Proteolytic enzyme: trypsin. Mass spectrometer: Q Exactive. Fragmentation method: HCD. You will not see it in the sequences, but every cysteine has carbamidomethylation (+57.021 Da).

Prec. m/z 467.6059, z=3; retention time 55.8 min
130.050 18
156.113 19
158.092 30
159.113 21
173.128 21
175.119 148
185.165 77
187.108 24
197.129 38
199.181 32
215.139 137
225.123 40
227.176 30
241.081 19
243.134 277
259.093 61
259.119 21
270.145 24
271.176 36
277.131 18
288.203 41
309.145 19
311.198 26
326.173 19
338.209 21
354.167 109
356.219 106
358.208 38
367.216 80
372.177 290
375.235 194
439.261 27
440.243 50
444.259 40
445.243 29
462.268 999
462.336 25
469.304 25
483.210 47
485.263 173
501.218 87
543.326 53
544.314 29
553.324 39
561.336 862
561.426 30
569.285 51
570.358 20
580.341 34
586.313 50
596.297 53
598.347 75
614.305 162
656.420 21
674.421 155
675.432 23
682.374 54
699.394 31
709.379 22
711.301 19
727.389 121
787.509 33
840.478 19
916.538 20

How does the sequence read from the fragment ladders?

The precursor ion at m/z 467.6059 carries charge 3+, so its neutral mass is 1399.796 Da.

The y series goes from the C-terminus, and its starting value is water plus a proton (19.018):
y1 175.119: +156.101 = R
y2 288.203: +113.084 = L/I
y3 375.235: +87.032 = S
y4 462.268: +87.033 = S
y5 561.336: +99.068 = V
y6 674.421: +113.085 = L/I
y7 787.509: +113.088 = L/I
Final y -> MH+: 613.29 = unidentified residues

The b ions, taken from the N-terminus, build up from a proton (1.007):
b2 243.134: +242.127 = possibly E + L/I, or K + N
b3 372.177: +129.043 = E
b4 485.263: +113.086 = L/I
b5 614.305: +129.042 = E
b6 727.389: +113.084 = L/I
b7 840.478: +113.089 = L/I

Together the steps give {242.127}ELELLVSSLR, with each open stretch written as its mass. L is written for L/I.

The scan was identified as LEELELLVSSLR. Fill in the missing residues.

242.127 Da is LE, whose residues add up to 242.127.
Whole peptide: calculated 1399.792 Da, measured 1399.796.

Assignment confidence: confident
Labelled peaks: 175.119 y1; 288.203 y2; 375.235 y3; 462.268 y4; 561.336 y5; 674.421 y6; 787.509 y7; 243.134 b2; 372.177 b3; 485.263 b4; 614.305 b5; 727.389 b6; 840.478 b7; 158.092 y1-17; 271.176 y2-17; 358.208 y3-17; 444.259 y4-18; 445.243 y4-17; 543.326 y5-18; 544.314 y5-17; 225.123 b2-18; 354.167 b3-18; 596.297 b5-18; 709.379 b6-18; 215.139 a2; 586.313 a5; 699.394 a6; 159.113 int. VS-28; 187.108 int. VS; 199.181 int. LL-28; 227.176 int. LL; 241.081 int. EE-18; 259.093 int. EE; 338.209 int. LEL-18; 356.219 int. LEL; 469.304 int. LELL; 501.218 int. EELE